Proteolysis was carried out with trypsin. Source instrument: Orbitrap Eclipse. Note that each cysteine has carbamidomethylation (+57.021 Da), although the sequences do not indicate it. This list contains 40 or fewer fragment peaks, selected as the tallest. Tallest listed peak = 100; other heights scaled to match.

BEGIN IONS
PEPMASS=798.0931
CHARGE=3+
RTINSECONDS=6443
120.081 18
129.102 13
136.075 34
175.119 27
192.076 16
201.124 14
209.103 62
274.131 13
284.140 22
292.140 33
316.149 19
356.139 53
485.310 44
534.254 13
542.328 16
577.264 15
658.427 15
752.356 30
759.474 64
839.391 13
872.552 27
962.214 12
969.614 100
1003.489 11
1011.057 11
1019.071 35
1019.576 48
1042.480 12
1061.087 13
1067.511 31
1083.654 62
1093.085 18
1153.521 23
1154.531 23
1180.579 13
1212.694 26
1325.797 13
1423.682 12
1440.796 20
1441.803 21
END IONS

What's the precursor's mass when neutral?
In daltons, 2391.257, from (m/z − 1.00728) × 3.

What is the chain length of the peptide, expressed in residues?
Residue count: 20.

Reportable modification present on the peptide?
Yes. To be listed: oxidation on M3.

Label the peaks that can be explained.
175.119: y(1), 201.124: int(LS), 209.103: b(2), 284.140: int(PW), 292.140: b(3)-CH4SO, 316.149: int(SID), 356.139: b(3), 485.310: y(8) 2+, 534.254: b(9) 2+, 542.328: y(9) 2+, 658.427: y(5), 752.356: b(6), 759.474: y(6), 839.391: b(7), 872.552: y(7), 969.614: y(8), 1019.071: y(17) 2+, 1019.576: y(17) 2+ 13C, 1067.511: b(9), 1083.654: y(9), 1180.579: b(10), 1212.694: y(10), 1325.797: y(11), 1423.682: b(12), 1440.796: y(12), 1441.803: y(12) 13C

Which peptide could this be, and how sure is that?
  AHM[+15.9949]PWLSIDLENPLTEILKR - high, 99%

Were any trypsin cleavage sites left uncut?
The chain stayed uncut after K19, which makes 1.